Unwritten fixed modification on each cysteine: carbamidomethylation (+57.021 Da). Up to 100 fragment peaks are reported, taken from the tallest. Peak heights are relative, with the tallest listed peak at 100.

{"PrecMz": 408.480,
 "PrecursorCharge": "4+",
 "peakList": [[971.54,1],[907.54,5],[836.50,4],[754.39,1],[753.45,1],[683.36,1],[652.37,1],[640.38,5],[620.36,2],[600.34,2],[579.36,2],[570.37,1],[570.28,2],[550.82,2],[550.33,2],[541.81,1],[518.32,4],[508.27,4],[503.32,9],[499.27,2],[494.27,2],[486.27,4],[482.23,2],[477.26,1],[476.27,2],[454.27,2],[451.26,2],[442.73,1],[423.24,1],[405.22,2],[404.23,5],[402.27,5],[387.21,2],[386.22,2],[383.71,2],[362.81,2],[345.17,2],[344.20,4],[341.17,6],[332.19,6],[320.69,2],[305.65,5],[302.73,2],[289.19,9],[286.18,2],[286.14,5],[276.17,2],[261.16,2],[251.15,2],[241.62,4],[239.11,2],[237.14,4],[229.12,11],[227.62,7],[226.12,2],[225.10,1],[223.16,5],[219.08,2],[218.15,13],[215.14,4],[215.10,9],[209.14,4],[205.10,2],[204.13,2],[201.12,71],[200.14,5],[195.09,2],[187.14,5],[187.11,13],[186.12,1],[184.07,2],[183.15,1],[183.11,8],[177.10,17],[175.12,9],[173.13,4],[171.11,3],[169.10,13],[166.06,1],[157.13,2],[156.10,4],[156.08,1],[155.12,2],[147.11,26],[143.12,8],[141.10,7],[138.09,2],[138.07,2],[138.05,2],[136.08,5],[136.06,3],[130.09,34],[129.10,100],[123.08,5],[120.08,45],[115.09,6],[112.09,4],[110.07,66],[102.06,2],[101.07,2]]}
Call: VDLGFKAM[Oxidation]IHTLAAK
Posterior probability: 99%
Modifications: oxidation on M8 | Calculated monoisotopic mass: 1629.8912 Da | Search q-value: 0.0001 | Source protein: 4-amino-5-hydroxymethyl-2-methylpyrimidine phosphate synthase (nmt-1, A7UXC1) | Species: Neurospora crassa | Residues the ladder does not order: G4-K6, A7-M8
Assigned peaks:
  129.10 y1-H2O
  201.12 y2-NH3
  110.07 immonium H
  120.08 immonium F
  130.09 y1-NH3
  147.11 y1
  177.10 int. GF-CO
  187.11 a2
  218.15 y2
  229.12 int. DL
  503.32 y5
  289.19 y3
  215.10 b2
  143.12 int. LG-CO
  404.23 precursor-NH3^4+
  286.14 int. DLG
  402.27 y4
  200.14 y2-H2O
  907.54 y9-CH4SO
  640.38 y6
  187.14 int. TL-CO
  223.16 int. IH-CO
  486.27 y9^2+
  215.14 int. TL
  836.50 y8-CH4SO
  171.11 int. LG
  383.71 y14^4+
  620.36 y12-CH4SO^2+
  276.17 int. FK
  286.18 int. TLA
  320.69 y6^2+
  251.15 int. IH
  454.27 y9-CH4SO^2+
  219.08 int. AM[Oxidation]
  239.11 int. HT
  205.10 int. GF
  753.45 y7
  541.81 y10-NH3^2+
  652.37 y12^2+
  477.26 y9-H2O^2+
  971.54 y9

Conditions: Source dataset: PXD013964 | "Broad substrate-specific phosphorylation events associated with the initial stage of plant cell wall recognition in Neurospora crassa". Sampled organism(s): Neurospora crassa. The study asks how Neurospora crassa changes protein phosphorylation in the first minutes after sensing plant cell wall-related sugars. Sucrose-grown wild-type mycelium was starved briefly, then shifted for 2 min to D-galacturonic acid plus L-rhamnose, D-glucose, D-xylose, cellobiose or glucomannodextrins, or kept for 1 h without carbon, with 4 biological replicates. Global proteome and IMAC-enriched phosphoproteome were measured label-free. Recorded for this sample: strain: FGSC 2489; genotype: wild type; medium: Vogel's salts, pre-grown on 2% sucrose; treatment: D-xylose; dose: 2 mM; time: 2 minute; extract: IMAC phosphopeptide enrichment. The digest was prepared with trypsin. Data acquired on Q Exactive.